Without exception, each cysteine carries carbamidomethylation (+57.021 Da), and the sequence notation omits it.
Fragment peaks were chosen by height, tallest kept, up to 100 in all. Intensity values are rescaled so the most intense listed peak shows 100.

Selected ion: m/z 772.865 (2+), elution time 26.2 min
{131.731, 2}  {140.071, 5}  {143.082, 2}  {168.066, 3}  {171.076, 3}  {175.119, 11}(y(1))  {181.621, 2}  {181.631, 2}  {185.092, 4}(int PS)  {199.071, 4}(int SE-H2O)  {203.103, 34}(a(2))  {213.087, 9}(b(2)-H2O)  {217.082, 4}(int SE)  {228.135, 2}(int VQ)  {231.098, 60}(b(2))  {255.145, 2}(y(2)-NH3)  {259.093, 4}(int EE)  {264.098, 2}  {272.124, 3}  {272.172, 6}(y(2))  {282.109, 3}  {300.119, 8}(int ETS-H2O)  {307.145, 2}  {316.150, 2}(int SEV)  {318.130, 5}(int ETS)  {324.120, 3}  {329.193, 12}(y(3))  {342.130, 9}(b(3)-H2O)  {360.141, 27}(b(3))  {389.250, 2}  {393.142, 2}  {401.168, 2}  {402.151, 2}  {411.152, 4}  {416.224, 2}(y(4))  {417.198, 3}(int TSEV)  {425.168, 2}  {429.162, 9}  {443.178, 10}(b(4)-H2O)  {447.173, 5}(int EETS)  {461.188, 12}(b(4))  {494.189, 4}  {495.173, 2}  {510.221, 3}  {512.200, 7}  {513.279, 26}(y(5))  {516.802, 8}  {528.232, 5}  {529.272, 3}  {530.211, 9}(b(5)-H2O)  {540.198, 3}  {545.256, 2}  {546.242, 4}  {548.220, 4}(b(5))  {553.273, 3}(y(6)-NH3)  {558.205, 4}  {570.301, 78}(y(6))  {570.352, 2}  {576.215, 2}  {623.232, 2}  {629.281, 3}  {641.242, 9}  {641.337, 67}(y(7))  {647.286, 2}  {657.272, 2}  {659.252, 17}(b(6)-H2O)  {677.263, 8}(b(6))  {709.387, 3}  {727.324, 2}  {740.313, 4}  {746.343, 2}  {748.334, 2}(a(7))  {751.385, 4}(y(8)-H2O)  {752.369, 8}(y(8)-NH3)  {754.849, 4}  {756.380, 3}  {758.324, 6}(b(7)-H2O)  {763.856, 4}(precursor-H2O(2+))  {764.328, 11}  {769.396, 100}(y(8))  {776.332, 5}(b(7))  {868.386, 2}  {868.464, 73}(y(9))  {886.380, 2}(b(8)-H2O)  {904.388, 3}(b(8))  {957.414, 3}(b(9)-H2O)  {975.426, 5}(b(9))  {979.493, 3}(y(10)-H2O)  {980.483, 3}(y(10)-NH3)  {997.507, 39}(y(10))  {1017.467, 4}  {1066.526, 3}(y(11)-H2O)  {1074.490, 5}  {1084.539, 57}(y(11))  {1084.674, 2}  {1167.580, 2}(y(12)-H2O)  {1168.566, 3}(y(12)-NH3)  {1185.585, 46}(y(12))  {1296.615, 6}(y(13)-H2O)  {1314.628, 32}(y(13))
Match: TEETSEVQAGPSGPR - firm
Mods: none
Elemental formula: C62H101N19O27
Calculated monoisotopic mass: 1543.7114 Da
Intensity explained: 84%
Backbone bonds with an ion: 13 of 14
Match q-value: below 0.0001
From protein: Ribosome biogenesis protein BOP1 (Bop1, A0A9J7JHG5)
Residues: 80-94
Observed mass: 1543.715 Da
Residues whose order the peaks leave open: T1-E2

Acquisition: The sample derives from Cricetulus griseus. Sample details: strain: CHO-K1GS (non-antibody producing); material: cell pellet; medium: CD FortiCHO with 4 mM L-glutamine; treatment: cycloheximide before harvest; dose: 100 µg/ml for 5 min; time: 96 h (exponential phase). The proteins had been digested by trypsin. The fragmentation method was HCD, and the measurements were made on Orbitrap Eclipse.